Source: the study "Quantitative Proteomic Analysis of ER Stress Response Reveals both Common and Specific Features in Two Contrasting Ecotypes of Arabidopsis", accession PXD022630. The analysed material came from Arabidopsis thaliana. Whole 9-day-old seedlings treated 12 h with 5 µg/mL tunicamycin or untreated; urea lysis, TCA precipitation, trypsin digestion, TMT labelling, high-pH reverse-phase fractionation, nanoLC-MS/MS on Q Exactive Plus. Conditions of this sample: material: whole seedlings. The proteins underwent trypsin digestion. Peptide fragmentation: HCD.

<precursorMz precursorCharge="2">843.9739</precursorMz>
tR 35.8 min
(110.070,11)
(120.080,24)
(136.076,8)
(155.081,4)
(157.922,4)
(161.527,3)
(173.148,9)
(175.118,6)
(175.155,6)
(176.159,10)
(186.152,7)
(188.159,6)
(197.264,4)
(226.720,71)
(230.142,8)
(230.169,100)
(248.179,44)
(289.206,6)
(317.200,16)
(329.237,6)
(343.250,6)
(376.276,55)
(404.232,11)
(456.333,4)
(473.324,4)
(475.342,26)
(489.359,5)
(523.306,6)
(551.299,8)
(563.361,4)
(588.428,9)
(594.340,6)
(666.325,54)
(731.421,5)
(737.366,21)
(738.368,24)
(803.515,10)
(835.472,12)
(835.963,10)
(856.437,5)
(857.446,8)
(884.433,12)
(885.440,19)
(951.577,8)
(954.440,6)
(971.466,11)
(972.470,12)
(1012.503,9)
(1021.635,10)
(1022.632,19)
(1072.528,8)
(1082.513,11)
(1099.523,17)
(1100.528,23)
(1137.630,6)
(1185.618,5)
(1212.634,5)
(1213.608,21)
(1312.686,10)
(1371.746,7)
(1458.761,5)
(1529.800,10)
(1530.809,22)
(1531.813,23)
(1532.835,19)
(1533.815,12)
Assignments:
376.276	y(1) +K[+229.1629]
475.342	y(2) +V
588.428	y(3) +I
803.515	y(5) +SQ
1021.635	y(7) +AF
317.200	b(1) +[+229.1629]-S
404.232	b(2) +S
551.299	b(3) +F
666.325	b(4) +D
737.366	b(5) +A
884.433	b(6) +F
971.466	b(7) +S
1099.523	b(8) +Q
1082.513	b(8)-NH3
289.206	a(1)
523.306	a(3)
856.437	a(6)
835.472	p-NH3^2+
120.080	immonium F
230.169	whole tag
835.963	p-NH3^2+ isotope
972.470	b(7) isotope
First choice: [+229.1629]-SSFDAFSQIVK[+229.1629] [secure, 99%]
Modified residues: a TMT 6/10/11-plex tag on the N-terminus and a TMT 6/10/11-plex tag on K11
Elemental formula: C72[13C]8H125N15[15N]2O22
Precursor error: -3.7 ppm
Bond coverage: 10 of 10
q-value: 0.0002
Order taken from the database: none